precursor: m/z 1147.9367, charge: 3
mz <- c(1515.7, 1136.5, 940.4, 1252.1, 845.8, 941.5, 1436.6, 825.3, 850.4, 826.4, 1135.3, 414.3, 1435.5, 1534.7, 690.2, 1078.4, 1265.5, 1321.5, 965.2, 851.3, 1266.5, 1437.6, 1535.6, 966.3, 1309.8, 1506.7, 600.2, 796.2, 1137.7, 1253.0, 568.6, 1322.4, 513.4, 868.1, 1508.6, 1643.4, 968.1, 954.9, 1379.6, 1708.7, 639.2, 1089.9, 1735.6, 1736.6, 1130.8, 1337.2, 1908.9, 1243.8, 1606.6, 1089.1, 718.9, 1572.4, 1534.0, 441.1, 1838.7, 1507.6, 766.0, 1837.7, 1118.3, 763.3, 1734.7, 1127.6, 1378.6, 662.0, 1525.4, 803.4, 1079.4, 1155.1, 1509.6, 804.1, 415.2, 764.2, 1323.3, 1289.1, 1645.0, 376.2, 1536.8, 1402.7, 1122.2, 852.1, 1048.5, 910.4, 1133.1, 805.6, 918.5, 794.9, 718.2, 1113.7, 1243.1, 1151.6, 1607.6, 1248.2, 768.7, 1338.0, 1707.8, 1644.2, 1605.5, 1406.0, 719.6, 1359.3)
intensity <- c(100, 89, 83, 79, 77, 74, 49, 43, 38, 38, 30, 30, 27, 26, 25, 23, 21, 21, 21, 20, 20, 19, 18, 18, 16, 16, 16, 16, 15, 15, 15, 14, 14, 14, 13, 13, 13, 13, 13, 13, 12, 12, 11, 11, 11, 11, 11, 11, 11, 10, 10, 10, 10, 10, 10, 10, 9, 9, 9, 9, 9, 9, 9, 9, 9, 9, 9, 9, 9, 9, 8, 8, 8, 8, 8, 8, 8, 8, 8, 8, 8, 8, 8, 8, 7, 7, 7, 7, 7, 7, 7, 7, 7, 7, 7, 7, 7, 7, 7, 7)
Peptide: [TMT6plex]-ALPQSVDPLDIETVEAVNWGLDSYSHK[TMT6plex]
Chance of being right: 99%
Theoretical neutral mass: 3440.7869 Da
Bond coverage: 20 of 26
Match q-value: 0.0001
Observed mass: 3440.788 Da
Annotated peaks: 940.4 (b7) | 1252.1 (y20++) | 825.3 (b6) | 850.4 (y5) | 1135.3 (y8) | 414.3 (b2) | 1435.5 (y10) | 1534.7 (y11) | 1078.4 (y7) | 1265.5 (b10) | 1321.5 (y9) | 965.2 (y6) | 851.3 (y5 isotope) | 1266.5 (b10 isotope) | 1535.6 (y11 isotope) | 600.2 (y3) | 1322.4 (y9 isotope) | 513.4 (y2) | 868.1 (y13++) | 968.1 (y15++) | 639.2 (b4) | 1735.6 (y13 isotope) | 1089.1 (y17++) | 1534.0 (b26++) | 1118.3 (y8-NH3) | 763.3 (y4) | 1734.7 (y13) | 1378.6 (b11) | 803.4 (y12++) | 1079.4 (y7 isotope) | 415.2 (b2 isotope) | 376.2 (y1) | 718.2 (y10++) | 1707.8 (b14) | 1605.5 (y12)

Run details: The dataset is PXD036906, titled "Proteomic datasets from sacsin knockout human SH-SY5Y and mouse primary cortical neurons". The sample material stems from Mus musculus. Proteins were proteolysed with trypsin. Peptide fragmentation: CID. Fragment masses are of low resolution, good to about 0.5 m/z.